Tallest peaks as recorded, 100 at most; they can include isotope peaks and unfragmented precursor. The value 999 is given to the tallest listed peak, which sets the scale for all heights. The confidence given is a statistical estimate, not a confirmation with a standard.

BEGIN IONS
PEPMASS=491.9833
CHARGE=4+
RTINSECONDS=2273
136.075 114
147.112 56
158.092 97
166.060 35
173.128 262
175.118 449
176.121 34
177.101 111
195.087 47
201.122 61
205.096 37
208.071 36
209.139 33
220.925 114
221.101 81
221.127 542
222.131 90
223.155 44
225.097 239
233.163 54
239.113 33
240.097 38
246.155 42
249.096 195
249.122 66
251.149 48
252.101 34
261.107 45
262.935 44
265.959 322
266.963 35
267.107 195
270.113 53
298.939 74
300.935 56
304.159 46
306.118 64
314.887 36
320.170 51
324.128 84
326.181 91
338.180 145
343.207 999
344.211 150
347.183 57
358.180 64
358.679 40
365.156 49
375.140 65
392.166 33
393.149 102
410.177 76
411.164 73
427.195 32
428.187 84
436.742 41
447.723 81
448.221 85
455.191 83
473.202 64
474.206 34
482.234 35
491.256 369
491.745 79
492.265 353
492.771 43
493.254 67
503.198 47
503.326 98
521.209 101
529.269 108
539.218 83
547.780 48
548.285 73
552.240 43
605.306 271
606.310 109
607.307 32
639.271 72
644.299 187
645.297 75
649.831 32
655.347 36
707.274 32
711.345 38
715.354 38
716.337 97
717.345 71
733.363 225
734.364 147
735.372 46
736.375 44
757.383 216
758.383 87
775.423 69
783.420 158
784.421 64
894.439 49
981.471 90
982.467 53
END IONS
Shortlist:
1) EHGSQQGFISHIDADPAR: 0.99
PTMs: none | Theoretical neutral mass: 1963.9137 Da | Error: -4.9 ppm | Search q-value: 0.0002 | Protein's organism: Nitrospira moscoviensis
Ions assigned: y1-NH3 = 158.092; int(IS-CO) = 173.128; y1 = 175.118; y1 13C = 176.121; int(GF-CO) = 177.101; int(HG) = 195.087; int(IS) = 201.122; int(GF) = 205.096; int(HI-CO) = 223.155; int(SH) = 225.097; a2 = 239.113; y2 = 246.155; b2-H2O = 249.096; int(HI) = 251.149; b5-H2O^2 = 261.107; b2 = 267.107; b5^2 = 270.113; b3-H2O = 306.118; int(ISH-H2O) = 320.170; b3 = 324.128; y3-NH3 = 326.181; int(ISH) = 338.180; y3 = 343.207; y3 13C = 344.211; b4-H2O = 393.149; int(HGSQ) = 410.177; b4 = 411.164; y8^2 = 447.723; y8^2 13C = 448.221; y9-H2O^2 = 482.234; b5-H2O = 521.209; y5 = 529.269; b5 = 539.218; y10^2 = 547.780; y6 = 644.299; y6 13C = 645.297; y12^2 = 649.831; b7-NH3 = 707.274; y7 = 757.383; y7 13C = 758.383; y8 = 894.439; y9 = 981.471; y9 13C = 982.467

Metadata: Species of origin: Nitrospira moscoviensis. Conditions of this sample: run type: fraction series; strain: M-1; genome: NZ_CP011801.1; material: cells; medium: NOB mineral salts medium with nitrite; setting: membrane bioreactor, steady state; extract: soluble protein fraction, high pH reversed-phase fractionated; fraction: high pH fraction 3. The proteins had been digested by trypsin. Measurements were performed with Q Exactive as the instrument.